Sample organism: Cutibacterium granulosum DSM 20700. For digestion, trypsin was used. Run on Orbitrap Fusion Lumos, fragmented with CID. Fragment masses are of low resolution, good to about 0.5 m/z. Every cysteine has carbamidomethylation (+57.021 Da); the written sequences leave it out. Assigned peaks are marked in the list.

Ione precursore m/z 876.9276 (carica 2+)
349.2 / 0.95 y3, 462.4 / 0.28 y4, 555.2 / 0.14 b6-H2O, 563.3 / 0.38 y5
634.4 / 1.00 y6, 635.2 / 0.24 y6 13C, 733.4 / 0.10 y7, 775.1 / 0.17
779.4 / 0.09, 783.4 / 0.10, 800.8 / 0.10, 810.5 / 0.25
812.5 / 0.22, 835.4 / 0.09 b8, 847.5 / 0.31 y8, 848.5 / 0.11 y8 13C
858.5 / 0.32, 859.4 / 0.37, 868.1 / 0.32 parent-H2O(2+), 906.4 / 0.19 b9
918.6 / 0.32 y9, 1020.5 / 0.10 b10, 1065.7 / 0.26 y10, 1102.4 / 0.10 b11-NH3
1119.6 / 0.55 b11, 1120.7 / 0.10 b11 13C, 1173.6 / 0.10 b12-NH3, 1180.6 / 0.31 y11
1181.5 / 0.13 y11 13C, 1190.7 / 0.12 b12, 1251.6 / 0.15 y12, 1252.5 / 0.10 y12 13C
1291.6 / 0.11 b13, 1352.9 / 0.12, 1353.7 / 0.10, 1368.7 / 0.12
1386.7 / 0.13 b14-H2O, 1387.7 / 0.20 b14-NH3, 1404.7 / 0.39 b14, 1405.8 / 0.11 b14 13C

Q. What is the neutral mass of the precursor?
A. (m/z − 1.00728) × 2 = 1751.841 Da.

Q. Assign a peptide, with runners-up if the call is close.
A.
#1 AVETTADM(+15.99)ANVATISSR, 99%

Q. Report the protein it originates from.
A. 60 kDa chaperonin (H641_06158, U1FB68), residues 137 to 153 (shared; other genes: 1).